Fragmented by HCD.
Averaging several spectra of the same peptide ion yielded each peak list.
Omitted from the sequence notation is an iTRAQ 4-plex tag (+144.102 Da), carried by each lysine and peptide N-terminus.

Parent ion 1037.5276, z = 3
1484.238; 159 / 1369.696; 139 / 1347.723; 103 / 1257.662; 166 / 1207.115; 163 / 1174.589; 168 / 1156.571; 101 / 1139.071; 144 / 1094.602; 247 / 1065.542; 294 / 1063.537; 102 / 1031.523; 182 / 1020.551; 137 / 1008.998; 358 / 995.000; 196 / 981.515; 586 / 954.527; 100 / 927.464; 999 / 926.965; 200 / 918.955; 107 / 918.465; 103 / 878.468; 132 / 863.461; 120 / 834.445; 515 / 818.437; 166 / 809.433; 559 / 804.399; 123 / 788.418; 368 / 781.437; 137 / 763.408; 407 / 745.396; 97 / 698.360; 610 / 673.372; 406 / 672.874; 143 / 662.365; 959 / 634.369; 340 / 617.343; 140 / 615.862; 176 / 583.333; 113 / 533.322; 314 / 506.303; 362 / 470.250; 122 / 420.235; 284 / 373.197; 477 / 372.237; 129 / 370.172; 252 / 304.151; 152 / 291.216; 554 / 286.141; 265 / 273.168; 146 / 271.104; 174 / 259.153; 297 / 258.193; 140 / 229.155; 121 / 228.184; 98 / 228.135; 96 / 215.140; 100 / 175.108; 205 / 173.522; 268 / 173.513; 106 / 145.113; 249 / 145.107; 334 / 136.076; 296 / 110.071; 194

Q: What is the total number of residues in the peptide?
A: The peptide has 22 residues.

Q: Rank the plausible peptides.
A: NNPLDFLKDTEYDYLFAEQTNK
Chance of being right: 99%

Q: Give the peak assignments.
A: 136.08 imm(Y), 145.11 intact tag, 259.15 b1, 291.22 y1, 373.20 b2, 470.25 b3, 506.30 y3, 583.33 b4, 615.86 b8^2, 617.34 y4-NH3, 634.37 y4, 673.37 b9^2, 698.36 b5, 745.40 y5-H2O, 763.41 y5, 788.42 b11^2, 834.45 y6, 918.47 b13-H2O^2, 918.96 b13-NH3^2, 927.46 b13^2, 981.52 y7, 1009.00 b14^2, 1031.52 parent-H2O^3, 1065.54 b15^2, 1094.60 y8, 1139.07 b16^2, 1174.59 b17^2, 1207.12 y17^2, 1257.66 y9, 1369.70 y20^2